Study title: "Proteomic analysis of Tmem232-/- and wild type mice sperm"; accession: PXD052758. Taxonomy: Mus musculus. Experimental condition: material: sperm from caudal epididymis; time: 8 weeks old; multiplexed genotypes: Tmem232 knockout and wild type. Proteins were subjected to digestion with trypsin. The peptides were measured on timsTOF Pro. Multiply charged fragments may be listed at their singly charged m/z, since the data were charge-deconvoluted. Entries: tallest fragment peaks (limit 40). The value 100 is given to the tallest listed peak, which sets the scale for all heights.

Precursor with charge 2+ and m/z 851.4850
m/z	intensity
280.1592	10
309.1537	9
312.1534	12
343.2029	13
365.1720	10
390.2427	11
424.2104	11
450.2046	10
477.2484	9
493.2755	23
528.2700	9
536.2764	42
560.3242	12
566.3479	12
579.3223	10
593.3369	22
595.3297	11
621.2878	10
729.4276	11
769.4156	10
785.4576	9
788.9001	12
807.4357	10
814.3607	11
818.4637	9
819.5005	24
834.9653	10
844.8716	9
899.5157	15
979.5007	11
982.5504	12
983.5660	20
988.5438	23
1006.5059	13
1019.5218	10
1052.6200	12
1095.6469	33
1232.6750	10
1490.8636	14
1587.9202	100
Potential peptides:
- NPPNLALYLLGFELK, 0.99
PTMs: none
Molecular formula: C82H128N18O21
Explained intensity: 45%
Bond coverage: 8 of 14
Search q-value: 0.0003
Protein match: MKIAA0225 protein (Nup205, Q6ZQG1)
Protein's organism: Mus musculus
Residues the ladder does not order: N4-L5, G11-K15
Matched peaks:
280.1592	10	unassigned
309.1537	9	b_3
312.1534	12	unassigned
343.2029	13	unassigned
365.1720	10	unassigned
390.2427	11	unassigned
424.2104	11	unassigned
450.2046	10	unassigned
477.2484	9	unassigned
493.2755	23	internal-PPNLA
528.2700	9	unassigned
536.2764	42	b_5
560.3242	12	unassigned
566.3479	12	unassigned
579.3223	10	unassigned
593.3369	22	y_5
595.3297	11	unassigned
621.2878	10	unassigned
729.4276	11	unassigned
769.4156	10	unassigned
785.4576	9	y_14-H2O^2+
788.9001	12	unassigned
807.4357	10	unassigned
814.3607	11	unassigned
818.4637	9	unassigned
819.5005	24	y_7
834.9653	10	unassigned
844.8716	9	unassigned
899.5157	15	unassigned
979.5007	11	unassigned
982.5504	12	y_8
983.5660	20	unassigned
988.5438	23	unassigned
1006.5059	13	unassigned
1019.5218	10	unassigned
1052.6200	12	unassigned
1095.6469	33	y_9
1232.6750	10	unassigned
1490.8636	14	y_13
1587.9202	100	y_14